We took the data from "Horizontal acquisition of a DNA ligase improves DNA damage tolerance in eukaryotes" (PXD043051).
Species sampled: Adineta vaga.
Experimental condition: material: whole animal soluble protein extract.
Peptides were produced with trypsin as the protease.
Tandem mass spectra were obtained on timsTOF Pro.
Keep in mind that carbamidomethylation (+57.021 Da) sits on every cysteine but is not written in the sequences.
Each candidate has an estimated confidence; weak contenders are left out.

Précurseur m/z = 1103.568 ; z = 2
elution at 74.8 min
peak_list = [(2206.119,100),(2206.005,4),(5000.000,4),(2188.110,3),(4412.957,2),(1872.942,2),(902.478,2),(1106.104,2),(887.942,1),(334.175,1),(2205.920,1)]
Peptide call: GYLVAGTGNKVEDFGVGFFTK, 60%; something else, 40%
Measured neutral mass: 2205.121 Da
Fragment assignments:
902.478	y8+
1872.942	y18+
334.175	b3+
2206.119	precursor+